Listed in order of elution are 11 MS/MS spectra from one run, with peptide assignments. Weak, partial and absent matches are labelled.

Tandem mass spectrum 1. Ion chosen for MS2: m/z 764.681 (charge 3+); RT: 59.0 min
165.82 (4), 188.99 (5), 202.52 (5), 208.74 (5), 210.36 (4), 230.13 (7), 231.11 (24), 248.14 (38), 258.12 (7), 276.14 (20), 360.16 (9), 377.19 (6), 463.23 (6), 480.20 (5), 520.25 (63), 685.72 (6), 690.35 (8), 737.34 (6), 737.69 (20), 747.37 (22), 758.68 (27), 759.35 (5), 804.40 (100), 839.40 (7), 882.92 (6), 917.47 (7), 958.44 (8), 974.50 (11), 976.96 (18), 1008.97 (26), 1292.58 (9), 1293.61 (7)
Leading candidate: QFTSSSSM(+15.99)KGSC(+71.04)GIGGGIGGGSSR
Reliability: unlikely
Alternative assignments: none
Marked peaks:
248.14: a_2
258.12: b_2-H2O
276.14: b_2
360.16: b_3-NH3
377.19: b_3
463.23: y_5
520.25: y_6
690.35: y_8
747.37: y_9
758.68: precursor-H2O^3
804.40: y_10
917.47: y_11
958.44: y_21^2
974.50: y_12
976.96: y_22-CH4SO^2
1008.97: y_22^2

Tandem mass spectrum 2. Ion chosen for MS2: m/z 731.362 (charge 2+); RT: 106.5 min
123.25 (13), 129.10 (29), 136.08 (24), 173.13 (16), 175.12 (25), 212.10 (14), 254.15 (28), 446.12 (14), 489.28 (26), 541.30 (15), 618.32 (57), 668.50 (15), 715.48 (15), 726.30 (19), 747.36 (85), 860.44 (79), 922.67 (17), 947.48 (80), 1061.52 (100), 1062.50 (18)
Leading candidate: ASLENSLEETK(+27.99)GR
Reliability: probable
Alternative assignments: none
Mods: formylation on K11; Calculated monoisotopic mass: 1460.7107 Da; Cleavages seen: 7 of 12
Marked peaks:
175.12: y_1
254.15: b_3-H2O
489.28: y_4
618.32: y_5
747.36: y_6
860.44: y_7
947.48: y_8
1061.52: y_9

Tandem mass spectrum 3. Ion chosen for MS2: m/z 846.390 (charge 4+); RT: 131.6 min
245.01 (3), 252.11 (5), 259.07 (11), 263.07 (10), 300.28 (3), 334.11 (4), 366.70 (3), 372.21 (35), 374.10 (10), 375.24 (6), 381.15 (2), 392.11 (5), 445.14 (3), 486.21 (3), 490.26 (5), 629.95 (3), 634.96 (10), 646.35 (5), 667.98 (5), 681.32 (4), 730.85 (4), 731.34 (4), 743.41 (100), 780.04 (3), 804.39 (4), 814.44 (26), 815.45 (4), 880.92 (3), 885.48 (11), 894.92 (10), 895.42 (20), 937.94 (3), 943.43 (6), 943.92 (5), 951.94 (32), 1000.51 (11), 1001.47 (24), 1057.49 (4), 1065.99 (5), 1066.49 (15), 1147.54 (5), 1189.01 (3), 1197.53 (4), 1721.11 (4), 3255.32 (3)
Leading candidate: NHEEEMNALRGQVGGDVNVE(+57.02)M(+15.99)DAAPGVDLSR
Reliability: unlikely
Alternative assignments: NHEEEMNALRGQVGGD(+57.02)VNVEM(+15.99)DAAPGVDLSR [unlikely]; NHEEEM(+57.02)NALRGQVGGDVNVEM(+15.99)DAAPGVDLSR [unlikely]
The fragments leave the site open.
Marked peaks for the first candidate:
252.11: b_2
263.07: int. M(+15.99)D
334.11: int. E(+57.02)M(+15.99)
372.21: y_7^2
375.24: y_3
381.15: b_3
490.26: y_4
646.35: y_6
743.41: y_7
814.44: y_8
880.92: y_16^2
885.48: y_9
937.94: y_18^2
1000.51: y_10
1001.47: y_28^3
1147.54: y_11

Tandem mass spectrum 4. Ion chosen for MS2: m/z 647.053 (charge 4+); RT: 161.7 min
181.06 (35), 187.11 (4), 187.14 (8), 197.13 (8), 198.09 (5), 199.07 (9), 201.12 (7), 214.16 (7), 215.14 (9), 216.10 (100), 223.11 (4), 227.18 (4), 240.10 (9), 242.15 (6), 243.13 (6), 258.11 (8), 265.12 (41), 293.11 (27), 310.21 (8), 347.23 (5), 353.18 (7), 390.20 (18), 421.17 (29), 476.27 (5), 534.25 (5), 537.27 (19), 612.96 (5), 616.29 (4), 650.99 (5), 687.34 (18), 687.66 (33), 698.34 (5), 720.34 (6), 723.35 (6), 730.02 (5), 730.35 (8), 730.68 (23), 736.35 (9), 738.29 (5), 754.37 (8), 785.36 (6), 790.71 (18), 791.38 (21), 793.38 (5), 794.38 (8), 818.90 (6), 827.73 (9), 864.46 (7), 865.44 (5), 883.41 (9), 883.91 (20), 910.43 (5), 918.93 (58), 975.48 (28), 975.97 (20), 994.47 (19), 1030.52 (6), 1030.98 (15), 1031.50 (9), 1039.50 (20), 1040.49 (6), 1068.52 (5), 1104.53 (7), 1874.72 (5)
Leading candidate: SQYEQLAEQ(+0.98)NRKDAEAWFNEK
Reliability: probable
Alternative assignments: SQYEQLAEQN(+0.98)RKDAEAWFNEK [unlikely]
The fragments leave the site open.
Mods: deamidation on Q9; Calculated monoisotopic mass: 2584.1830 Da; Cleavages seen: 13 of 20
Marked peaks for the first candidate:
198.09: b_2-H2O
199.07: b_2-NH3
214.16: int. QL-CO
216.10: b_2
240.10: int. EQ-H2O
242.15: int. QL
258.11: int. EQ
265.12: int. YE-CO
293.11: int. YE
390.20: y_3
421.17: int. QYE
537.27: y_4
612.96: y_15^3
723.35: y_5
730.35: b_12-NH3^2
736.35: y_18^3
754.37: y_12^2
790.71: y_19^3
794.38: y_6
818.90: y_13^2
883.41: y_14^2
910.43: y_15-NH3^2
918.93: y_15^2
975.48: y_16^2
994.47: y_8
1030.98: y_17-NH3^2
1039.50: y_17^2

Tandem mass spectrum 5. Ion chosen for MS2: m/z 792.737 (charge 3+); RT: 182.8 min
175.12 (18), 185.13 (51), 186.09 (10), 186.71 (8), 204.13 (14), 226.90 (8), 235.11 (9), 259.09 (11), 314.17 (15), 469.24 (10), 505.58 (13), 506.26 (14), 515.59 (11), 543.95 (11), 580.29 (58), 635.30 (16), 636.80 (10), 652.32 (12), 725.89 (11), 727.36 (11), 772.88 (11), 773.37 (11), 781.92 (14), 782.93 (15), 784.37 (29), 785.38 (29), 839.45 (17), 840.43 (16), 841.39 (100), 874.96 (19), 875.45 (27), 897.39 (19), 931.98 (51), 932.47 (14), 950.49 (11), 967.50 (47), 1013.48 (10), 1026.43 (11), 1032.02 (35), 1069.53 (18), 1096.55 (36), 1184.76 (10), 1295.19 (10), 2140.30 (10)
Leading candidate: ALEEANADLEVK(+57.02)IRDWYQR
Reliability: possible
Alternative assignments: ALEEANADLE(+57.02)VKIRDWYQR [unlikely]; ALEEANADLEVKIRD(+57.02)WYQR [unlikely]
The fragments leave the site open.
Marked peaks for the first candidate:
175.12: y_1
185.13: b_2
314.17: b_3
635.30: y_4-NH3
652.32: y_4
781.92: y_11^2
839.45: y_12^2
874.96: y_13^2
931.98: y_14^2
967.50: y_15^2
1032.02: y_16^2
1096.55: y_17^2

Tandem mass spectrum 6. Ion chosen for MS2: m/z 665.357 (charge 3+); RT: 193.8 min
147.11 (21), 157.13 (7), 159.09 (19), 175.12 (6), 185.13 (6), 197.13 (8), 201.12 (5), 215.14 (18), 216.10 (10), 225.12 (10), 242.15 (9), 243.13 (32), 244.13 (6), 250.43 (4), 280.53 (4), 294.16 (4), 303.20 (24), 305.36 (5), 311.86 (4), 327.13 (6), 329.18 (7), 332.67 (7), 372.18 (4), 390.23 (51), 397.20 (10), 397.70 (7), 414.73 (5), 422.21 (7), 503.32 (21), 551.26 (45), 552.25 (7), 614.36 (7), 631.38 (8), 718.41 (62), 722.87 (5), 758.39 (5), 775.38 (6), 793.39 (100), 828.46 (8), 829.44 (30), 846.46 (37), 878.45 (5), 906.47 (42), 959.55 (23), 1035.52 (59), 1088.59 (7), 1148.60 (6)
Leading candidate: HGVQELEIELQSQLSK(+27.99)K
Reliability: probable
Alternative assignments: none
Mods: formylation on K16; Calculated monoisotopic mass: 1993.0480 Da; Cleavages seen: 14 of 16
Marked peaks:
147.11: y_1
201.12: int. LS
215.14: int. EL-CO
216.10: int. QS
225.12: int. EL-H2O
242.15: int. LQ
243.13: int. EL
244.13: int. SK(+27.99)
294.16: b_3
303.20: y_2
329.18: int. LQS
332.67: b_6^2
372.18: int. ELE
390.23: y_3
397.20: b_7^2
414.73: y_7-H2O^2
422.21: b_4
503.32: y_4
551.26: b_5
614.36: y_5-NH3
631.38: y_5
718.41: y_6
775.38: b_7-H2O
793.39: b_7
828.46: y_7-H2O
829.44: y_7-NH3
846.46: y_7
906.47: b_8
959.55: y_8
1035.52: b_9
1088.59: y_9
1148.60: b_10

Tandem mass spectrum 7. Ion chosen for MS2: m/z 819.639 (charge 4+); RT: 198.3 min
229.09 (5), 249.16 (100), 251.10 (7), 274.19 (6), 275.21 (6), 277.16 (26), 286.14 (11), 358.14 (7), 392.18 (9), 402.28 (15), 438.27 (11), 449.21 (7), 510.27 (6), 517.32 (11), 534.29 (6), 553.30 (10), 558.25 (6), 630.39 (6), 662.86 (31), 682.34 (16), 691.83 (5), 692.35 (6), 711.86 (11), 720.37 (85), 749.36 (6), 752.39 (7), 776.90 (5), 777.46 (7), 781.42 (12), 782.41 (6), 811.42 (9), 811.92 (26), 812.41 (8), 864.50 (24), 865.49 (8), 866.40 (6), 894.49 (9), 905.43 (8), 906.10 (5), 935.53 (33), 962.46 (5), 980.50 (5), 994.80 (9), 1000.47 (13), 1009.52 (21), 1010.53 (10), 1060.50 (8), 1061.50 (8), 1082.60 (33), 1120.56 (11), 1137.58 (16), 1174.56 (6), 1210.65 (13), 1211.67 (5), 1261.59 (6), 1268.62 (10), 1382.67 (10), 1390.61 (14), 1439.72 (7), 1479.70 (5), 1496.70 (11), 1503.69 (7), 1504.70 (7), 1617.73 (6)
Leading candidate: YLDGLTAERTSQN(+0.98)SELNNMQDLVEDYKK
Reliability: unlikely
Alternative assignments: YLDGLTAERTSQ(+0.98)NSELNNMQDLVEDYKK [unlikely]; YLDGLTAERTSQNSELN(+0.98)NMQDLVEDYKK [unlikely]; YLDGLTAERTSQNSELNNMQDLVEDYKK picked at isotope +1 [unlikely]
Marked peaks for the first candidate:
249.16: a_2
275.21: y_2
277.16: b_2
286.14: int. LDG
392.18: b_3
438.27: y_3
449.21: b_4
510.27: b_9^2
553.30: y_4
682.34: y_5
691.83: y_11^2
781.42: y_6
894.49: y_7
905.43: y_23^3
1000.47: y_26^3
1009.52: y_8
1120.56: b_10
1137.58: y_9
1268.62: y_10
1382.67: y_11
1479.70: y_12-NH3
1496.70: y_12

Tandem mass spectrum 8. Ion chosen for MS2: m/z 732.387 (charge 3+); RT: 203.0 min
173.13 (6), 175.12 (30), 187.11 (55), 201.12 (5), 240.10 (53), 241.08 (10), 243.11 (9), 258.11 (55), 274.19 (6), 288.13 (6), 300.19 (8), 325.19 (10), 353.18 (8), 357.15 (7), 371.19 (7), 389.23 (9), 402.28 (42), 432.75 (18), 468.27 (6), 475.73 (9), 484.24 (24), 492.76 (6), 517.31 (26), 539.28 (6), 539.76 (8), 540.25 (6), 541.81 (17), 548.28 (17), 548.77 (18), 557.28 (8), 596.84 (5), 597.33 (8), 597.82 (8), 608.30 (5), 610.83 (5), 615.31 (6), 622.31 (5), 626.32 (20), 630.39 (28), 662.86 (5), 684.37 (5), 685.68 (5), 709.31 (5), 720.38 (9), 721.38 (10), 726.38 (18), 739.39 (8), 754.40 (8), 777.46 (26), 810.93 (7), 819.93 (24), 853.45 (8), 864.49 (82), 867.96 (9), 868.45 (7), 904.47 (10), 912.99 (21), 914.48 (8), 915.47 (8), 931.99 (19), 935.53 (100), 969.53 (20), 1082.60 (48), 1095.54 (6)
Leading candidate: EQIK(+58.01)SLNNQFASFIDKVR
Reliability: likely
Alternative assignments: none
Marked peaks:
173.13: int. SL-CO
175.12: y_1
201.12: int. SL
240.10: b_2-H2O
241.08: b_2-NH3
243.11: int. NQ
258.11: b_2
274.19: y_2
300.19: int. IK(+58.01)
353.18: b_3-H2O
357.15: int. NNQ
371.19: b_3
389.23: y_6^2
402.28: y_3
432.75: y_7^2
468.27: y_8^2
484.24: b_8-H2O^2
517.31: y_4
539.28: b_4-H2O
541.81: y_9^2
548.28: b_9-H2O^2
548.77: b_9-H2O^2 iso1
626.32: b_5-H2O
630.39: y_5
662.86: y_11^2
726.38: precursor-H2O^3
739.39: b_6-H2O
777.46: y_6
810.93: y_14-H2O^2
819.93: y_14^2
853.45: b_7-H2O
864.49: y_7
904.47: y_15-NH3^2
912.99: y_15^2
935.53: y_8
969.53: y_16^2
1082.60: y_9
1095.54: b_9-H2O

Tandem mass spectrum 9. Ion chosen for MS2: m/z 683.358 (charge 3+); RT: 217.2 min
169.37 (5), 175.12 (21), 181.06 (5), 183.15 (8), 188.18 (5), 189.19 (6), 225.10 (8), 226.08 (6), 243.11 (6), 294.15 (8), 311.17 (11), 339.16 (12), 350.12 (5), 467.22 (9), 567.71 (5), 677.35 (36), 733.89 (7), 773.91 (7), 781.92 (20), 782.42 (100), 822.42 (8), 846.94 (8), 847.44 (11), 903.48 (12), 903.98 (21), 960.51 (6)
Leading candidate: QNLEPLFEQYIN(+0.98)NLRR
Reliability: unlikely
Alternative assignments: QNLEPLFEQYINN(+0.98)LRR [unlikely]; QNLEPLFEQ(+0.98)YINNLRR [unlikely]
The fragments leave the site open.
Marked peaks for the first candidate:
175.12: y_1
225.10: b_2-H2O
226.08: b_2-NH3
243.11: b_2
339.16: b_3-NH3
467.22: b_4-H2O
677.35: y_10^2
733.89: y_11^2
782.42: y_12^2
846.94: y_13^2
847.44: y_13^2 iso1
903.48: y_14^2
903.98: y_14^2 iso1
960.51: y_15^2

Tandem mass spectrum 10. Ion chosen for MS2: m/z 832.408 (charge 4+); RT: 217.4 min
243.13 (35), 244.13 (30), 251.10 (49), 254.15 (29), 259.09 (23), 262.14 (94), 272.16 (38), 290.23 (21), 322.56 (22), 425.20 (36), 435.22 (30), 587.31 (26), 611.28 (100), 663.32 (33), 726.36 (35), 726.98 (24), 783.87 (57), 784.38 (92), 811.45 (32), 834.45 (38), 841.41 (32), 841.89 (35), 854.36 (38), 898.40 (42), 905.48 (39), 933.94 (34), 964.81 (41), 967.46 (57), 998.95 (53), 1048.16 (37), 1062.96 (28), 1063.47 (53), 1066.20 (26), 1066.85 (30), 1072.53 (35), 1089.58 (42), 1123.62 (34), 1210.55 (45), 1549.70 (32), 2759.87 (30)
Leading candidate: LASYLDKVQALEEANN(+0.98)DLENKIQDWYDK
Reliability: likely
Alternative assignments: LASYLDKVQALEEAN(+0.98)NDLENKIQDWYDK [unlikely]
The fragments leave the site open.
Marked peaks for the first candidate:
243.13: int. LE
244.13: y_2-H2O
251.10: int. SY
254.15: b_3-H2O
259.09: int. EE
262.14: y_2
272.16: b_3
425.20: y_3
435.22: b_4
611.28: y_4
726.36: y_11^2
783.87: y_12^2
854.36: y_6
898.40: y_14^2
933.94: y_15^2
964.81: y_24^3
967.46: y_7
1048.16: y_26^3
1062.96: y_17^2
1063.47: y_17^2 iso1
1089.58: b_10
1210.55: y_20-NH3^2
1549.70: y_12-NH3

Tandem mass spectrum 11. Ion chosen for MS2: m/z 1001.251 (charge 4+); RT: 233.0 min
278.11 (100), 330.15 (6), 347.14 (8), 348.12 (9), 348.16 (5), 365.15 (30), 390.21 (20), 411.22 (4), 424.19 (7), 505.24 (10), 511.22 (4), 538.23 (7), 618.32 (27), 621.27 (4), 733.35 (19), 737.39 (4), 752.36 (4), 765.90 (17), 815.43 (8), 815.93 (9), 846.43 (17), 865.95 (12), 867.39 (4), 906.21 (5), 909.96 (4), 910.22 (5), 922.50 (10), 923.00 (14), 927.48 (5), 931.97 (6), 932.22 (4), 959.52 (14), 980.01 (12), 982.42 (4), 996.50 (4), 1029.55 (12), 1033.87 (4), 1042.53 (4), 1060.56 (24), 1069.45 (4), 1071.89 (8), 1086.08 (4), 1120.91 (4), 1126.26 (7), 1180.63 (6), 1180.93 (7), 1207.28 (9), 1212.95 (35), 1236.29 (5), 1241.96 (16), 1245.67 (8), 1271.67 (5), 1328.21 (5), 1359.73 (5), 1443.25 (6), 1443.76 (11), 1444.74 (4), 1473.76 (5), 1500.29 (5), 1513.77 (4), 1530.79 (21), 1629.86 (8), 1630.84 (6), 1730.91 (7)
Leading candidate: not identified

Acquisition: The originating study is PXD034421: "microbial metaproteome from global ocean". Source organism: Escherichia coli. Sample conditions: material: seawater plankton. Protease: trypsin. Tandem mass spectra were obtained on Q Exactive.